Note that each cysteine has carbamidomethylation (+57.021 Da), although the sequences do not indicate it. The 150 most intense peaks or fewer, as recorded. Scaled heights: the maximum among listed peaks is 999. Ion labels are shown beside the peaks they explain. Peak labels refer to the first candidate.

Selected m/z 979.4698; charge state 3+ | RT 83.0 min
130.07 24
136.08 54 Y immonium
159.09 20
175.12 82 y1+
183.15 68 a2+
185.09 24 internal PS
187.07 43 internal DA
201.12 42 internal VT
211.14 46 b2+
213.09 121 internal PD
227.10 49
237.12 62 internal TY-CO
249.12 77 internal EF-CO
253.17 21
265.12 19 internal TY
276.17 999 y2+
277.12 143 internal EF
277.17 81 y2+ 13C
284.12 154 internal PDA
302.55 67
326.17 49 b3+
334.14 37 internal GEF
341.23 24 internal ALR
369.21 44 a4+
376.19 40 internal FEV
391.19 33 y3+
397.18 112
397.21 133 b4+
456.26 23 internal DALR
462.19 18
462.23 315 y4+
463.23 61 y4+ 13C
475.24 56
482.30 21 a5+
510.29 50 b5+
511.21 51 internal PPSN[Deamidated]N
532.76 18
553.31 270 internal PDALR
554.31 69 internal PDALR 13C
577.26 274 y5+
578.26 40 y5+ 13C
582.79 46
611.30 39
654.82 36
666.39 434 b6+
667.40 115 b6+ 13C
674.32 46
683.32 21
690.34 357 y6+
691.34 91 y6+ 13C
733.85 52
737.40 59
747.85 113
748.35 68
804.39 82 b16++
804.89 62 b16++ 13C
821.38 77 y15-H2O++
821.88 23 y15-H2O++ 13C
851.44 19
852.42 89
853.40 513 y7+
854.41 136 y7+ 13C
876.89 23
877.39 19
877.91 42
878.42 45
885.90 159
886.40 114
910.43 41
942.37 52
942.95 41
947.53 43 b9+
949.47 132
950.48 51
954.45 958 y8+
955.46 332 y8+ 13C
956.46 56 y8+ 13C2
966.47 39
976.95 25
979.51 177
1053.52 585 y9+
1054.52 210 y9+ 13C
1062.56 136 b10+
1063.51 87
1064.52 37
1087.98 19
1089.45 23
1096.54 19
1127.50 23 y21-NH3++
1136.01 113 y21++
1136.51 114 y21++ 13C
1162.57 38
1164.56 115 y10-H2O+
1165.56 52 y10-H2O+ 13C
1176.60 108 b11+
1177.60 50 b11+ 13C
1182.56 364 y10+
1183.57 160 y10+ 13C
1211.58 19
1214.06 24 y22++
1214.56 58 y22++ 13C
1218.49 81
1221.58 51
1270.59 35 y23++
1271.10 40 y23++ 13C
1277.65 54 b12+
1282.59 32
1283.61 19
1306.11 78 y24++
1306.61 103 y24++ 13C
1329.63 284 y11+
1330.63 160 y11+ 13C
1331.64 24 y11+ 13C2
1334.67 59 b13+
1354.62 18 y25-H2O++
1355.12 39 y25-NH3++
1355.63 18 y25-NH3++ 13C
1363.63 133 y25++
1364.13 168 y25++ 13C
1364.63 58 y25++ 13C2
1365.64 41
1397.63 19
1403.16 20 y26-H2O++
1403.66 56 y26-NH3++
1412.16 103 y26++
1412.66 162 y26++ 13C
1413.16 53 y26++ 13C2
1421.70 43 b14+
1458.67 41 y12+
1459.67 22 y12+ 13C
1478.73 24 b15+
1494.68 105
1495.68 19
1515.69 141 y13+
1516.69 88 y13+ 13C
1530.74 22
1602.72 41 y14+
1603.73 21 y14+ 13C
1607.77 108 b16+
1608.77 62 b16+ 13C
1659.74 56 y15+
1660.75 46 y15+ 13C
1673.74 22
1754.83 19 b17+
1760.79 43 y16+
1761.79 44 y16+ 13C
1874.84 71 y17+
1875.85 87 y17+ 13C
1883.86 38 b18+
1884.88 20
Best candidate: IPDALRPPSN[Deamidated]NTGSGEFEVTYLDADTR
Confidence in the match: 98%
Lower-ranked matches: n/a
PTMs: deamidation on N10; Chemical formula: C126H194N34O47; Calculated mass: 2935.3836 Da; Matched intensity: 82%; Backbone bonds with an ion: 24 of 26; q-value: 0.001; Neutral mass: 2935.388 Da

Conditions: The sample is from Cajanus cajan. The sample: material: leaf. Digestion was done with trypsin. Which instrument? Q Exactive HF.